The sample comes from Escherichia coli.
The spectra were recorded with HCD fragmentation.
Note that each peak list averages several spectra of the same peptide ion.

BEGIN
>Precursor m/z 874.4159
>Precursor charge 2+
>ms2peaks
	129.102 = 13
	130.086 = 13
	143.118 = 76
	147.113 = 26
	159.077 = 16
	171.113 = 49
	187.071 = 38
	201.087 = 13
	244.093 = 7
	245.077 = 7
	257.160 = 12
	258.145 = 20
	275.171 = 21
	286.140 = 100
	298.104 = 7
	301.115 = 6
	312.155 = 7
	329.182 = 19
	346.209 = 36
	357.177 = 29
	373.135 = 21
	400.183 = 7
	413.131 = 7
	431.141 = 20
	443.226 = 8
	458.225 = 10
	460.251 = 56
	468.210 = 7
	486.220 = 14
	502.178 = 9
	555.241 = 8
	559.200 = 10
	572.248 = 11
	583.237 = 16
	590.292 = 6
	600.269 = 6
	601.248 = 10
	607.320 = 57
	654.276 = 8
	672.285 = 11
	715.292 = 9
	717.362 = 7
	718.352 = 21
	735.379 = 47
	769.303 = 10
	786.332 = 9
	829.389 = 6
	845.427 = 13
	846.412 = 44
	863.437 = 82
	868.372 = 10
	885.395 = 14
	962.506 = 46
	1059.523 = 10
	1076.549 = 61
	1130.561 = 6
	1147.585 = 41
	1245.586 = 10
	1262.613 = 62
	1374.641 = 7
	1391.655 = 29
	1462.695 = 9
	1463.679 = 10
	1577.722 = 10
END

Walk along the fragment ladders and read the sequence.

Precursor m/z = 874.4159, charge = 2+, neutral mass = 1746.817 Da.

With water plus a proton (19.018) as the starting point, the y ladder from the C-terminus reads:
y1 147.113: +128.095 = K
y2 275.171: +128.058 = Q
y3 346.209: +71.038 = A
y4 460.251: +114.042 = N
y5 607.320: +147.069 = F
y6 735.379: +128.059 = Q
y7 863.437: +128.058 = Q
y8 962.506: +99.069 = V
y9 1076.549: +114.043 = N
y10 1147.585: +71.036 = A
y11 1262.613: +115.028 = D
y12 1391.655: +129.042 = E
y13 1462.695: +71.040 = A
y14 1577.722: +115.027 = D
Going from the last y ion to the whole peptide (MH+): 170.10 = possibly A + V, or G + L/I (order not shown)

For the b series, read from the N-terminus and start from a proton (1.007):
b2 171.113: +170.106 = possibly A + V, or G + L/I (order not shown)
b3 286.140: +115.027 = D
b4 357.177: +71.037 = A
b5 486.220: +129.043 = E
b6 601.248: +115.028 = D
b7 672.285: +71.037 = A
b8 786.332: +114.047 = N
b9 885.395: +99.063 = V

So far the sequence reads (170.106 Da)DAEDANVQQFNAQK, with masses in place of the unread parts.

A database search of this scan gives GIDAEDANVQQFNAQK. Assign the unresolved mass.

170.106: GI, 170.106 by calculation
Total: 1746.817 Da calculated, 1746.817 Da from the precursor.

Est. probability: 99%
Fragment assignments: 129.102: y1-H2O, 130.086: y1-NH3, 143.118: a2, 147.113: y1, 159.077: int. DA-CO, 171.113: b2, 187.071: int. DA, 201.087: int. AE, 245.077: int. ED, 257.160: y2-H2O, 258.145: a3, 275.171: y2, 286.140: b3, 301.115: int. DAN, 329.182: y3-NH3, 346.209: y3, 357.177: b4, 400.183: int. DANV, 431.141: int. DAED, 443.226: y4-NH3, 458.225: a5, 460.251: y4, 468.210: b5-H2O, 486.220: b5, 583.237: b6-H2O, 590.292: y5-NH3, 601.248: b6, 607.320: y5, 654.276: b7-H2O, 672.285: b7, 718.352: y6-NH3, 735.379: y6, 769.303: b8-NH3, 786.332: b8, 846.412: y7-NH3, 863.437: y7, 868.372: b9-NH3, 885.395: b9, 962.506: y8, 1059.523: y9-NH3, 1076.549: y9, 1130.561: y10-NH3, 1147.585: y10, 1245.586: y11-NH3, 1262.613: y11, 1374.641: y12-NH3, 1391.655: y12, 1462.695: y13, 1463.679: y13 M+1, 1577.722: y14